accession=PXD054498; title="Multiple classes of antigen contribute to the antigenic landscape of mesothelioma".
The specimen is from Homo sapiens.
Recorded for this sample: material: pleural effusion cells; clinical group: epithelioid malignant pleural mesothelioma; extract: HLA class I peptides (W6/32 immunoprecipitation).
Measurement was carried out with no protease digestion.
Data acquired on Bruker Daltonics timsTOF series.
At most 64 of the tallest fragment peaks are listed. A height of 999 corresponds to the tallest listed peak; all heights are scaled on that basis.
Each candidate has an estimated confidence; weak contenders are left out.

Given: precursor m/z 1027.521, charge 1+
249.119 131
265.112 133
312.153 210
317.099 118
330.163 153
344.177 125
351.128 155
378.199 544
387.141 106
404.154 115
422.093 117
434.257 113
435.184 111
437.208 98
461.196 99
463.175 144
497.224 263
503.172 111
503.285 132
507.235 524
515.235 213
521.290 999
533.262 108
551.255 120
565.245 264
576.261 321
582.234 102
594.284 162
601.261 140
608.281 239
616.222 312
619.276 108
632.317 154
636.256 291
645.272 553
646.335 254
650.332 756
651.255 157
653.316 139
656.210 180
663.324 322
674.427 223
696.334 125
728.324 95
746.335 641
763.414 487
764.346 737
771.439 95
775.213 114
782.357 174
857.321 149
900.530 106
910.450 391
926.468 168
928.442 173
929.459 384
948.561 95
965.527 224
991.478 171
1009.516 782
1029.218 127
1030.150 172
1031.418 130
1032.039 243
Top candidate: TYIESSTKV (prob. 0.99)
Modified residues: none; Elemental formula: C45H74N10O17; Theoretical neutral mass: 1026.5233 Da; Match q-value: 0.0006; From protein: Putative lipid scramblase CLPTM1 (CLPTM1, O96005); Observed mass: 1026.514 Da
What each peak is:
b2: 265.112
int. IES-H2O: 312.153
int. IES: 330.163
b3: 378.199
y4: 434.257
y5-H2O: 503.285
b4: 507.235
y5: 521.290
b5-H2O: 576.261
b5: 594.284
y6-H2O: 632.317
y6: 650.332
y7: 763.414
b7-H2O: 764.346
b7: 782.357
b8: 910.450
y8: 926.468
precursor-H2O: 1009.516